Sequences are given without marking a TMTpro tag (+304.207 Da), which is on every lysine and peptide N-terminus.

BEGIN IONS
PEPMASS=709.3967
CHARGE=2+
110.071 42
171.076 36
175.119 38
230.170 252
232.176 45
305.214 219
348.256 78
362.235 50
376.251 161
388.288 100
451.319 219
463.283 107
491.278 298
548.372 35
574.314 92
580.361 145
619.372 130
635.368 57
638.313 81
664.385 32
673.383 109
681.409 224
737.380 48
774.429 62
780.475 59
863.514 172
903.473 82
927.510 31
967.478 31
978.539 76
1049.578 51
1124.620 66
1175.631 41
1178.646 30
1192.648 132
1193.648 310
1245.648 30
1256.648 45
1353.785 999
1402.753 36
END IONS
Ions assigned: 491.278 b2 | 681.409 y3 | 305.214 tag ion | 451.319 y1 | 863.514 y5-CH4SO | 376.251 b1 | 580.361 y2 | 673.383 b4-CH4SO | 463.283 a2 | 574.314 b3-CH4SO | 903.473 b6-CH4SO | 638.313 b3 | 348.256 a1 | 978.539 y6-CH4SO | 774.429 b5-CH4SO | 780.475 y4 | 737.380 b4 | 664.385 y3-NH3 | 927.510 y5 | 967.478 b6
Leading candidate: ADM(+15.99)VTEK - confident
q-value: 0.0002; Residues whose order the peaks leave open: none

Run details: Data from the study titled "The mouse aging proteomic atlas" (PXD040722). Material from Mus musculus was analysed. Digest: trypsin. Note that the instrument was Orbitrap Fusion Lumos.